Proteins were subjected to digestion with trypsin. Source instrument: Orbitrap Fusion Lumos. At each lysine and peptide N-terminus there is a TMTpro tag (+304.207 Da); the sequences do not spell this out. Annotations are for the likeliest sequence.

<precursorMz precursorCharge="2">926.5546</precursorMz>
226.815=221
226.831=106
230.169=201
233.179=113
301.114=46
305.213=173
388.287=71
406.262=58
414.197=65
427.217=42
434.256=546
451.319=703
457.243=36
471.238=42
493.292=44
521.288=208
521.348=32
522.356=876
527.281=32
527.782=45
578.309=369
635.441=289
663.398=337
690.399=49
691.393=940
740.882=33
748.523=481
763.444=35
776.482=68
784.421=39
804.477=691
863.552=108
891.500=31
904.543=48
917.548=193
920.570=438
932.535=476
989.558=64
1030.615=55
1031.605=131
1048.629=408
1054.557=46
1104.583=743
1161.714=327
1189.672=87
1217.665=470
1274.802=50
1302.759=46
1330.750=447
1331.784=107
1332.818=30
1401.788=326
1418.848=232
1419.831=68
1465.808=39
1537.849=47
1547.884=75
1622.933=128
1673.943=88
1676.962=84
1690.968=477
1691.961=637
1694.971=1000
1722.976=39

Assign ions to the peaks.
451.319 (y1) | 522.356 (y2) | 635.441 (y3) | 748.523 (y4) | 863.552 (y5) | 920.570 (y6) | 1048.629 (y7) | 1161.714 (y8) | 1274.802 (y9) | 1418.848 (y11) | 434.256 (b1) | 521.288 (b2) | 578.309 (b3) | 691.393 (b4) | 804.477 (b5) | 932.535 (b6) | 989.558 (b7) | 1104.583 (b8) | 1217.665 (b9) | 1330.750 (b10) | 1401.788 (b11) | 1030.615 (y7-18) | 1031.605 (y7-17) | 406.262 (a1) | 493.292 (a2) | 663.398 (a4) | 776.482 (a5) | 904.543 (a6) | 1189.672 (a9) | 1302.759 (a10) | 917.548 (p-18^2+) | 301.114 (int. QGD) | 414.197 (int. IQGD) | 305.213 (intact tag)

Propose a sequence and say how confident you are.
  ESGIIQGDLIAK (0.99)